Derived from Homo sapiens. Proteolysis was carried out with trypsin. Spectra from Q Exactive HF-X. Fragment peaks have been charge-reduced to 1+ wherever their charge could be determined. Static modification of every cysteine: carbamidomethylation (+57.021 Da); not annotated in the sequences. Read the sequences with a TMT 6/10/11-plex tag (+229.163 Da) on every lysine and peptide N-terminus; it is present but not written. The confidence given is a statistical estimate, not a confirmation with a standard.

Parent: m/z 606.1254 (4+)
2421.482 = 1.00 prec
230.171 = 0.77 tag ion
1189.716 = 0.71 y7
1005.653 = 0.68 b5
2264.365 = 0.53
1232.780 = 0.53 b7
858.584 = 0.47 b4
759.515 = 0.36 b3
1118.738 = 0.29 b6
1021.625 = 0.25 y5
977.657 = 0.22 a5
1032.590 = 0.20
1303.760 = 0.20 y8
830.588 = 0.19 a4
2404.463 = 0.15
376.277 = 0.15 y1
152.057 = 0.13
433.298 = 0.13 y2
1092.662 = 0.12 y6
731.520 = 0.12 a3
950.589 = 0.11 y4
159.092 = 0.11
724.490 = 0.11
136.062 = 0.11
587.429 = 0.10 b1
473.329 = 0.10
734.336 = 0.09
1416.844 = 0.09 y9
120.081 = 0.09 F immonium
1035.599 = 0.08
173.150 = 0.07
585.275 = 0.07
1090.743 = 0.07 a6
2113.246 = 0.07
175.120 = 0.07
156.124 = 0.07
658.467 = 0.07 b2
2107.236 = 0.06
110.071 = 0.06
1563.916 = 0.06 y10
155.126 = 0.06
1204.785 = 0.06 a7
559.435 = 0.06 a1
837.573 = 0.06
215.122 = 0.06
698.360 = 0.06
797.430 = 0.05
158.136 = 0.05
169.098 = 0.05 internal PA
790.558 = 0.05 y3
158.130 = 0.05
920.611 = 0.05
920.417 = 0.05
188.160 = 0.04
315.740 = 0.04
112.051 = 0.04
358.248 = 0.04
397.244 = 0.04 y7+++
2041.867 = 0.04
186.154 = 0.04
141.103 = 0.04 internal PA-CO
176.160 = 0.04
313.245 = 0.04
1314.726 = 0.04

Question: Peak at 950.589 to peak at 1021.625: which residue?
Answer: Gap of 71.036 observed, consistent with residue mass 71.037 for alanine (A).

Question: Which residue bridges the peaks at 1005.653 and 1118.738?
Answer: It works out to 113.085, which fits leucine or isoleucine (L/I) (residue mass 113.084).

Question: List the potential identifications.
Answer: KATVFLNPAACKGK
Chance of being right: 0.99